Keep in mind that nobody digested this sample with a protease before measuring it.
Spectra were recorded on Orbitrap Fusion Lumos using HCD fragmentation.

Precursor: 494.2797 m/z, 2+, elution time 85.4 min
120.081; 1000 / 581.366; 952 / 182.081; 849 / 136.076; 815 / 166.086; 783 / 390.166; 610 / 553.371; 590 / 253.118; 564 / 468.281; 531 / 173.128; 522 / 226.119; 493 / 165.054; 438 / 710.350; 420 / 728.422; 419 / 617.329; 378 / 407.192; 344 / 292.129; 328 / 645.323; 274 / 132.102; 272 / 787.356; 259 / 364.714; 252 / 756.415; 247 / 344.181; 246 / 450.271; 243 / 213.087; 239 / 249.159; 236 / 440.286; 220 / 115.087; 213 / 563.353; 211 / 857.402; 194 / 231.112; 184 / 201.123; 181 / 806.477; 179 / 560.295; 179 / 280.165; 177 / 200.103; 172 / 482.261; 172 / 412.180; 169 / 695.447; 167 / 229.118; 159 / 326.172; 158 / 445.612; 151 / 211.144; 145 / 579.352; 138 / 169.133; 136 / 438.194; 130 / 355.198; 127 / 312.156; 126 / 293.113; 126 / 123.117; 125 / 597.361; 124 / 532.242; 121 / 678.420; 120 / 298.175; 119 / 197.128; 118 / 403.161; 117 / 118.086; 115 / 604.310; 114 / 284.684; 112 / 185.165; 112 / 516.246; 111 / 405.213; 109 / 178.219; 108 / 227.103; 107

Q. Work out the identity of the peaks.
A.
ion	m/z
y1+	182.081
y3+	407.192
b2+	211.144
b3+	298.175
b5+	468.281
b6+	581.366
b7+	678.420
b8+	806.477
y2-H2O+	292.129
y2-NH3+	293.113
y3-NH3+	390.166
b3-H2O+	280.165
b5-H2O+	450.271
b6-H2O+	563.353
a5+	440.286
a6+	553.371
internal PSLG	355.198
Y immonium	136.076

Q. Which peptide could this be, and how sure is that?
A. {"LPSLGLPQY": "high, 98%"}

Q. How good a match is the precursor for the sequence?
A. Against the calculated m/z of 494.2791, the error is +1.2 ppm.

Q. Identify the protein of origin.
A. Liprin-alpha-3 (PPFIA3, O75145), residues 962 to 970; number of other genes with the same peptide: 3.

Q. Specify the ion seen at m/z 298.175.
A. m/z 298.175 corresponds to b3+, i.e. the first 3 residues (LPS), charge 1+.